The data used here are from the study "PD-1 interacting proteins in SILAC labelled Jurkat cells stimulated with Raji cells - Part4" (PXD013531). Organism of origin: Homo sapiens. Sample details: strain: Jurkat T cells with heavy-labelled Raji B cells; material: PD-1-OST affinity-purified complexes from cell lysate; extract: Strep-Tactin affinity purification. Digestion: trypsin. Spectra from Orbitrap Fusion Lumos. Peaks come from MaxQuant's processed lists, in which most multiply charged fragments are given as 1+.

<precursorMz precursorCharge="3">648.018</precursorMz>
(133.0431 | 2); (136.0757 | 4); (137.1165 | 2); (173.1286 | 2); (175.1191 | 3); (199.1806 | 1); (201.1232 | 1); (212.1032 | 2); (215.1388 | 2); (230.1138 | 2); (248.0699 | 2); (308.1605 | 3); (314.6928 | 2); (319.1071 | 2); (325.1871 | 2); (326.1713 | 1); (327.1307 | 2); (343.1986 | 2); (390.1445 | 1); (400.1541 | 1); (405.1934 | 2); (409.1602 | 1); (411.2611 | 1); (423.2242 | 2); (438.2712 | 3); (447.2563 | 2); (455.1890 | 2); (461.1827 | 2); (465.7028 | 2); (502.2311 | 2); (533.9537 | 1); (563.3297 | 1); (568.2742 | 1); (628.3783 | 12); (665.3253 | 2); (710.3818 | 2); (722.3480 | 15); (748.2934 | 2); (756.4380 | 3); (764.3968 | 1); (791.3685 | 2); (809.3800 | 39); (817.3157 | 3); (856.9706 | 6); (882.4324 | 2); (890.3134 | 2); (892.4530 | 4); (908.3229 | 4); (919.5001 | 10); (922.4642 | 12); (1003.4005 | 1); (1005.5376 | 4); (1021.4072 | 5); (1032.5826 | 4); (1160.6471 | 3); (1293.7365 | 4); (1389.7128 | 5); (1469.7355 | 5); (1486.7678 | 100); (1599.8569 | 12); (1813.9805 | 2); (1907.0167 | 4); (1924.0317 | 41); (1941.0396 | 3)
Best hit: QTLLPNDQLYQPLKDR 99%
Chemical formula: C86H140N24O27
Theoretical neutral mass: 1941.0320 Da
Share of listed intensity explained: 53%
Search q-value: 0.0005
From protein: T-cell surface glycoprotein CD3 gamma chain (CD3G, P09693)
Taxon: Homo sapiens
Ions assigned:
136.08 → immonium Y
175.12 → y1
212.10 → b2-H2O
215.14 → internal TL
230.11 → b2
314.69 → y5^2
325.19 → b3-H2O
326.17 → b3-NH3
327.13 → internal PND
343.20 → b3
438.27 → b4-H2O
455.19 → internal PNDQ
533.95 → y13^3
568.27 → internal PNDQL
628.38 → y5
756.44 → y6
764.40 → b7-H2O
856.97 → y14^2
892.45 → b8-H2O
919.50 → y7
1005.54 → b9-H2O
1032.58 → y8
1160.65 → y9
1389.71 → y11
1469.74 → y12-NH3
1486.77 → y12
1599.86 → y13
1813.98 → y15